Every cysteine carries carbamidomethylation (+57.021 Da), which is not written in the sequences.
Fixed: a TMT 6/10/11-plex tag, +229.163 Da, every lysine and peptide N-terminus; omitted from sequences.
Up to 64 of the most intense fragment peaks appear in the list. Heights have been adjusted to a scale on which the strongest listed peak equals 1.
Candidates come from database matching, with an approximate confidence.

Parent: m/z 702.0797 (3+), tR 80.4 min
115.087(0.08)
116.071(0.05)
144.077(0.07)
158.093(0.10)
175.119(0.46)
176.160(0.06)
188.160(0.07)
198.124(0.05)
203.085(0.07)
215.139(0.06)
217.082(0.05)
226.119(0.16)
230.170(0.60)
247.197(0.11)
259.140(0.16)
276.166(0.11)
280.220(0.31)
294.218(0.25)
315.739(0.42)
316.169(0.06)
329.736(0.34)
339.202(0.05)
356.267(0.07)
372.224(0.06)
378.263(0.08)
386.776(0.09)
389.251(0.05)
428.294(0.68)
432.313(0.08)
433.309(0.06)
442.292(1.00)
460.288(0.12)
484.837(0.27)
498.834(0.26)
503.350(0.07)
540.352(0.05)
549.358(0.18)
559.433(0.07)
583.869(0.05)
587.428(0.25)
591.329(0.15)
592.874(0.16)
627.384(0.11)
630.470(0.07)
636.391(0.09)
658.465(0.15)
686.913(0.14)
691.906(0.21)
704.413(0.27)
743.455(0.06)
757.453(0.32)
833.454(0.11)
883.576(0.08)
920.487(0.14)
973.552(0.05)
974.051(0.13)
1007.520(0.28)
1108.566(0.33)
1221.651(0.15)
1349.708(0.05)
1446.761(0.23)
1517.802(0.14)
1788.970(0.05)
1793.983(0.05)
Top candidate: KAPQLTSSELMAITR - 99%
Modified residues: only the fixed ones; Molecular formula: C86[13C]8H164N22[15N]2O27S; Monoisotopic mass: 2103.2128 Da; Matched intensity: 72%; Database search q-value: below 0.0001; From protein: Alpha-fetoprotein (AFP, P02771); Protein's organism: Homo sapiens; Measured neutral mass: 2103.217 Da
Ions assigned: 158.093 [y1-NH3], 175.119 [y1], 198.124 [int PQ-CO], 203.085 [int MA], 215.139 [int LT], 217.082 [int SE], 226.119 [int PQ], 230.170 [intact tag], 259.140 [y2-NH3], 276.166 [y2], 294.218 [b1++], 316.169 [int LMA], 329.736 [b2++], 339.202 [int PQL], 372.224 [y3-NH3], 378.263 [b3++], 389.251 [y3], 442.292 [b4++], 460.288 [y4], 498.834 [b5++], 540.352 [b6-H2O++], 549.358 [b6++], 559.433 [a1], 583.869 [b7-H2O++], 587.428 [b1], 591.329 [y5], 592.874 [b7++], 627.384 [b8-H2O++], 630.470 [a2], 636.391 [b8++], 658.465 [b2], 691.906 [b9-H2O++], 704.413 [y6], 757.453 [b10++], 833.454 [y7], 883.576 [b4], 920.487 [y8], 1007.520 [y9], 1108.566 [y10], 1221.651 [y11], 1349.708 [y12], 1446.761 [y13], 1517.802 [y14]

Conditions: Species of origin: Homo sapiens. Conditions of this sample: run type: fraction series; material: cells; fraction: 7. Proteolysis was carried out with trypsin. The instrument in this experiment was Q Exactive HF; ions were fragmented by HCD.